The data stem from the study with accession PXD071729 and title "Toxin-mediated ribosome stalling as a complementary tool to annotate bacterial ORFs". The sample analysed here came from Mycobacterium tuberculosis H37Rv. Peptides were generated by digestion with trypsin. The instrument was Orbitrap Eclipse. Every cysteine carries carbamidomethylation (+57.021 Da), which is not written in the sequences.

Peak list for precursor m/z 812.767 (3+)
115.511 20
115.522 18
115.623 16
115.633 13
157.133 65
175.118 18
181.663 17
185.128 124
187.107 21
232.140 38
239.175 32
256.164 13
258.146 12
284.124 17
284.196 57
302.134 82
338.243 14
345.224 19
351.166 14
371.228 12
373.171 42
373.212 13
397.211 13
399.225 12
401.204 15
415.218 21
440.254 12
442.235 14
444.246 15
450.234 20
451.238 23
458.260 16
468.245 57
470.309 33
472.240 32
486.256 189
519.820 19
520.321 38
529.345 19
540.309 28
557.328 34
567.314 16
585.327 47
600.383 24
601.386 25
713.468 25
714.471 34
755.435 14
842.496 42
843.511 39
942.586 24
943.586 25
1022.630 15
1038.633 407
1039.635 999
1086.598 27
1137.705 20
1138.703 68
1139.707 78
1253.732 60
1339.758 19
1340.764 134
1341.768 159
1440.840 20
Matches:
1. ALAADPPILLMDEPFSAVDPVVR (90%)
PTMs: none
Elemental formula: C111H178N26O33S
Calculated mass: 2435.2770 Da
Explained intensity: 10%
Cleavages seen: 8 of 22
Source protein: ABC-type quaternary amine transporter (proV, O69724)
Position in protein: 149-171
Protein's organism: Mycobacterium tuberculosis
Observed mass: 2435.279 Da
Explained peaks:
y1: 175.12
y4: 470.31
y5: 585.33
y7: 755.44
y10: 1086.60
b2: 185.13
b3: 256.16
b5: 442.24
y5-H2O: 567.31
a2: 157.13
Looks chimeric with: LAVSDVPVELAALIGR/2 at m/z 811.98, with y2 232.14, b3 284.20, y3 345.22, b4 371.23, b5 486.26, y5 529.35, y6 600.38, y7 713.47, y10 1038.63, y13 1339.76